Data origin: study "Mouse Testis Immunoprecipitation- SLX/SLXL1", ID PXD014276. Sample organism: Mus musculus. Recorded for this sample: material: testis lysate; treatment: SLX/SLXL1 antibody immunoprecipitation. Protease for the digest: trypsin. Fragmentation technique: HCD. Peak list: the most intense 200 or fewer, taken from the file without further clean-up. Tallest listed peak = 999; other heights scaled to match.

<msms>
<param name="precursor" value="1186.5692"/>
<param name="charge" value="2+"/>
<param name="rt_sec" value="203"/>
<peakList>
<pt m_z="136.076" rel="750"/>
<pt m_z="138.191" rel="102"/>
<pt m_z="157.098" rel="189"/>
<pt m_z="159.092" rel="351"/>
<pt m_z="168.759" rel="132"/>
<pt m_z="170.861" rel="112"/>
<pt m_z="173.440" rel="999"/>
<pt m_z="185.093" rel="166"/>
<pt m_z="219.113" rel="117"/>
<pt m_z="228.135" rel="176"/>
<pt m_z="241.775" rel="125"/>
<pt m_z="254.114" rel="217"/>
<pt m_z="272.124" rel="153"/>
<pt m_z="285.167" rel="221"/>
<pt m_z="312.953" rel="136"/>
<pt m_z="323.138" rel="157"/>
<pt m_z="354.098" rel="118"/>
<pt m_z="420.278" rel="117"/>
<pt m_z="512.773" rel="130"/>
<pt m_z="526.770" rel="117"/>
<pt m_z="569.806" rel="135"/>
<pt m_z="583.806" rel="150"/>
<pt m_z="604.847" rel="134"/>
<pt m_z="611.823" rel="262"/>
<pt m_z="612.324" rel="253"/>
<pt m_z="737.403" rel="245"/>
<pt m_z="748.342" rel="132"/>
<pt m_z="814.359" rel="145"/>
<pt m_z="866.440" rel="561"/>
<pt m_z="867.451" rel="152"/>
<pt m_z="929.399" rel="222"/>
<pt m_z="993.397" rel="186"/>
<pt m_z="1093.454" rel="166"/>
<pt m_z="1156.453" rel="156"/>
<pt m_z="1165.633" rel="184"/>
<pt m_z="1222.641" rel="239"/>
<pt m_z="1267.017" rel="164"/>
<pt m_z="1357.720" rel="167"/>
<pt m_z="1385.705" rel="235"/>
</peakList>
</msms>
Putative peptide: QRPGQGLEWIGMIDPSDSETR
ID confidence: 0.90
Modified residues: none
Molecular formula: C100H158N30O35S
Precursor mass error: +0.5 ppm
Matched intensity: 29%
Bond coverage: 5 of 20
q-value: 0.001
Neutral mass: 2371.124 Da
Residues whose order the peaks leave open: Q1-R2, P3-L7, W9-I10, M12-R21
Identified fragments:
159.092	immonium W
285.167	b2
611.823	b11^2
612.324	b11^2 iso1
737.403	b7
866.440	b8
867.451	b8 iso1
1165.633	b10
1222.641	b11